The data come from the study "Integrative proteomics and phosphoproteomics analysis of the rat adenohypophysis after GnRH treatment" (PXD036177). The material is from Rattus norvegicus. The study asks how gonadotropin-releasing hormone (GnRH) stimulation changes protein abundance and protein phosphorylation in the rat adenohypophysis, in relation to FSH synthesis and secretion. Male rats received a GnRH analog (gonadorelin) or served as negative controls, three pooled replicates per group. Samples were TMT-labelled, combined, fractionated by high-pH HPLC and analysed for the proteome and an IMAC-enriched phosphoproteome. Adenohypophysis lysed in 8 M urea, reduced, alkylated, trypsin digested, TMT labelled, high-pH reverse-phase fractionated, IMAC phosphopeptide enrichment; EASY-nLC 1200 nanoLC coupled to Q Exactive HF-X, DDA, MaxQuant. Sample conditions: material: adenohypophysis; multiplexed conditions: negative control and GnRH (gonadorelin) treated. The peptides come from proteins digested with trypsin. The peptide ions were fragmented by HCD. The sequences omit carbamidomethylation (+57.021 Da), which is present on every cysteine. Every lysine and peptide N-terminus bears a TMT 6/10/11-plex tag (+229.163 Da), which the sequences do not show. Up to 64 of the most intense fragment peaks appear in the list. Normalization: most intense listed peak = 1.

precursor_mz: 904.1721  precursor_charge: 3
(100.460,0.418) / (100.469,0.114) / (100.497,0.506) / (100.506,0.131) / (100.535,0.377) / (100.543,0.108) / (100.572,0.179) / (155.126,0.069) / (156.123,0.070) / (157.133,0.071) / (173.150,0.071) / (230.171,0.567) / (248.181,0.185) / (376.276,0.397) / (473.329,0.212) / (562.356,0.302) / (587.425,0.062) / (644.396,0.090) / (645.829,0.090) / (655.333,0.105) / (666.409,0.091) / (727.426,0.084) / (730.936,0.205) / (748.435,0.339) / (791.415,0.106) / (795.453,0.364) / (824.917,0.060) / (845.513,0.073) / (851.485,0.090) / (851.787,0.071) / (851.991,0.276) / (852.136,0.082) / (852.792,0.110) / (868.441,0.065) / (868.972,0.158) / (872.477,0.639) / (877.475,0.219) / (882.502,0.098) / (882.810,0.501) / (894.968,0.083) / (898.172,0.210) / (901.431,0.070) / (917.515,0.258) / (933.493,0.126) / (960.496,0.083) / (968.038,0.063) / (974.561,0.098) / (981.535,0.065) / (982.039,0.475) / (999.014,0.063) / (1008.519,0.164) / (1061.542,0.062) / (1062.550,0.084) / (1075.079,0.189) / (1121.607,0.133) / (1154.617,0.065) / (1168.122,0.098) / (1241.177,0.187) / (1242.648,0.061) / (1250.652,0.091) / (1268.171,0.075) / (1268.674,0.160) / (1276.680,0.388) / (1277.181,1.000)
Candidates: {"KEEEKEELMEWWK": "99%"}
Formula: C113[13C]16H200N22[15N]4O34S
Monoisotopic mass: 2709.4859 Da
Explained intensity: 41%
Backbone bonds with an ion: 11 of 12
Taxon: Rattus norvegicus
Observed mass: 2709.494 Da
Peak identities:
230.17  tag ion
376.28  y1+
562.36  y2+
587.43  b1+
666.41  b5++
730.94  b6++
748.44  y3+
795.45  b7++
845.51  b3+
851.99  b8++
868.97  y9++
877.48  y4+
898.17  parent-H2O+++
917.52  b9++
933.49  y10++
974.56  b4+
982.04  b10++
1008.52  y5+
1062.55  y12++
1075.08  b11++
1121.61  y6+
1168.12  b12++
1250.65  y7+